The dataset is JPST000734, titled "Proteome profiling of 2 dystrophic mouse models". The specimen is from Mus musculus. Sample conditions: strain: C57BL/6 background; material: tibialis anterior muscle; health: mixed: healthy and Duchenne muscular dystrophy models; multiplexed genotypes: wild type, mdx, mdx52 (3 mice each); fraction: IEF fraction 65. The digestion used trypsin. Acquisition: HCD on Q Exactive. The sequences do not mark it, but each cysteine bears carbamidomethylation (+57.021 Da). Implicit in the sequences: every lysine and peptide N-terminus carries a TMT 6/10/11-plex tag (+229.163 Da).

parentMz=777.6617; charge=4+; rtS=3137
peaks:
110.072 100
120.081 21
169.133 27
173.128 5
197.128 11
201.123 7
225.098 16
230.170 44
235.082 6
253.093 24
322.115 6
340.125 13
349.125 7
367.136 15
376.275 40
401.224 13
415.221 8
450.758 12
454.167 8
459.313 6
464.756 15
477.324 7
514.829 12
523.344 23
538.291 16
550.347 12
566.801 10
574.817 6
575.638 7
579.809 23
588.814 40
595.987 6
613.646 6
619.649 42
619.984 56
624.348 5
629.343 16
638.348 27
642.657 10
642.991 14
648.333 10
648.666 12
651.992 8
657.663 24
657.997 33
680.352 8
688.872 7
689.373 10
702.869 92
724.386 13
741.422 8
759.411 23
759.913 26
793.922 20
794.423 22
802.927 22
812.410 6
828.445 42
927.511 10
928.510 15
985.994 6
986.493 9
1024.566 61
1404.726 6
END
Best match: ERENAVFTVELSHDNIPVSW[Dioxidation]FK
P(correct): 90%
Error: +1.5 ppm | Explained intensity: 84% | Neutral mass: 3106.618 Da | Order taken from the database: E1-A5, H13-D14, S19-W20
Ions assigned:
H immonium: 110.072
F immonium: 120.081
int. PV-CO: 169.133
int. TV-CO: 173.128
int. PV: 197.128
int. TV: 201.123
int. SH: 225.098
cleaved tag: 230.170
int. HD: 253.093
int. SHD-H2O: 322.115
int. SHD: 340.125
int. HDN: 367.136
y_1: 376.275
b_5^2+: 415.221
int. SHDN: 454.167
b_6^2+: 464.756
y_2: 523.344
b_7^2+: 538.291
b_8-H2O^2+: 579.809
b_8^2+: 588.814
b_14^3+: 619.649
b_14^3+ M+1: 619.984
b_9-H2O^2+: 629.343
b_9^2+: 638.348
b_15^3+: 657.663
b_15^3+ M+1: 657.997
b_10^2+: 702.869
y_3-NH3: 724.386
b_11^2+: 759.411
b_11^2+ M+1: 759.913
b_12-H2O^2+: 793.922
b_12-H2O^2+ M+1: 794.423
b_12^2+: 802.927
b_5-NH3: 812.410
y_4: 828.445
y_5: 927.511
b_6: 928.510
b_15^2+: 985.994
b_15^2+ M+1: 986.493
y_6: 1024.566
b_10: 1404.726